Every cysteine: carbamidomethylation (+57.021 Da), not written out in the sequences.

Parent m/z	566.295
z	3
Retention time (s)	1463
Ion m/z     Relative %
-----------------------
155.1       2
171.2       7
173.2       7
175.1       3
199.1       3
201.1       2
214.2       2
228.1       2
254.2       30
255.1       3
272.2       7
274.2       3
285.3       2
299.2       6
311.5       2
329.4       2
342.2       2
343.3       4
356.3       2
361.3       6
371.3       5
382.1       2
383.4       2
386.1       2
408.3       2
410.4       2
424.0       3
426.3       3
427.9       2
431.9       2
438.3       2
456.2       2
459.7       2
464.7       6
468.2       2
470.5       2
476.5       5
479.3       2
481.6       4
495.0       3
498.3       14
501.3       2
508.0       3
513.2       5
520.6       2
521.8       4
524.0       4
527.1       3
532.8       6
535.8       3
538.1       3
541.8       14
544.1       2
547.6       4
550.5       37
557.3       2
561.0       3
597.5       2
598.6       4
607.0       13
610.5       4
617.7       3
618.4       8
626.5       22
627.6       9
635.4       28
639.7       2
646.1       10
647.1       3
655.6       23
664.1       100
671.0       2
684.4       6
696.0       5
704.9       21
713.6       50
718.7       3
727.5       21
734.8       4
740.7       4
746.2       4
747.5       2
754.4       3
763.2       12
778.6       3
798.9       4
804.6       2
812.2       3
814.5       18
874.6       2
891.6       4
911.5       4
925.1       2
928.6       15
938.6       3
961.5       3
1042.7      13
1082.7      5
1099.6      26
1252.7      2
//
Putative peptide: ATVVGGIGNNSTGAHSVR (0.99)
Elemental formula: C69H117N25O25
Matched intensity: 65%
Bonds covered: 15 of 17
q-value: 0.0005
Order not shown by the fragments: A1-T2, G13-A14
Annotated peaks: 173.2 is b2; 175.1 is y1; 254.2 is b3-H2O; 272.2 is b3; 274.2 is y2; 361.3 is y3; 371.3 is b4; 410.4 is b5-H2O; 498.3 is y4; 521.8 is y10++; 550.5 is y11++; 607.0 is y12++; 626.5 is y6; 627.6 is y6 M+1; 635.4 is y13++; 655.6 is y14-NH3++ or b8; 664.1 is y14++; 713.6 is y15++; 727.5 is y7; 763.2 is y16++; 814.5 is y8; 911.5 is y9-NH3; 928.6 is y9; 1042.7 is y10; 1099.6 is y11; 1252.7 is y13-NH3

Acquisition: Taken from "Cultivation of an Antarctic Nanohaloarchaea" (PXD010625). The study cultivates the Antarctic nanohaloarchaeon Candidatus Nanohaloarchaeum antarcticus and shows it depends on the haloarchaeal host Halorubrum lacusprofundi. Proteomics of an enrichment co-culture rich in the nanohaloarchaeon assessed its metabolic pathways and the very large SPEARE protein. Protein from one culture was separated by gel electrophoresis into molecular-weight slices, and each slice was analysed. Recorded for this sample: run type: fraction series; organism: Candidatus Nanohaloarchaeum antarcticus with Halorubrum lacusprofundi (enrichment co-culture); material: cells (whole cell protein extract); extract: SDS-PAGE gel slice, in-gel trypsin digest; fraction: gel slice 175-315 kDa. The digest was prepared with trypsin. The instrument was Orbitrap Fusion Lumos. Fragment tolerance: 0.5 m/z.